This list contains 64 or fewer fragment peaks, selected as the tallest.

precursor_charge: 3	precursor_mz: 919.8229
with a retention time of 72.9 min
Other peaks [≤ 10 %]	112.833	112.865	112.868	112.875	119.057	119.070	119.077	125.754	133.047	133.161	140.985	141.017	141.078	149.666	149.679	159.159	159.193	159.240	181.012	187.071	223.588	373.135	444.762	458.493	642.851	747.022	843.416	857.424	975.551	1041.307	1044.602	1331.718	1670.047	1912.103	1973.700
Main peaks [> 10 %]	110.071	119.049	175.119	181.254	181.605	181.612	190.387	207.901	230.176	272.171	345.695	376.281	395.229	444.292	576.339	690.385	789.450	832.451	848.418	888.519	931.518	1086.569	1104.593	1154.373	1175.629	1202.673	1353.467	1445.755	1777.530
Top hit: (tmt)-AQFNVVSEAHNEGTIVSVSDGVIR
P(correct): 99%
Next best: none in contention
Chemical formula: C116[13C]4H194N33[15N]O40; Error: +6.3 ppm; Intensity explained: 37%; Cleavages seen: 15 of 23; Protein match: ATP synthase subunit alpha (atpA, P0ABB2); Protein positions: 17-40; Observed mass: 2756.447 Da; Termini: one end was not made by the enzyme
What each peak is: y1 = 175.12, y4 = 444.29, y8 = 832.45, y9 = 931.52, y10 = 1044.60, y12 = 1202.67, y13 = 1331.72, y14 = 1445.76, b3 = 576.34, b4 = 690.39, b5 = 789.45, b6 = 888.52, b7 = 975.55, b8 = 1104.59, b9 = 1175.63, b14 2+ = 857.42, b8-H2O = 1086.57, b14-H2O 2+ = 848.42, immonium H = 110.07

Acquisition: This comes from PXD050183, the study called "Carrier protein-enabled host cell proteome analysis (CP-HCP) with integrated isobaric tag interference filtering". The sample analysed here came from Escherichia coli. Experimental condition: strain: DH5-alpha; material: cell lysate digest; medium: LB broth. Peptides were generated by digestion with trypsin. Spectra were acquired by HCD fragmentation; the instrument was Orbitrap Fusion.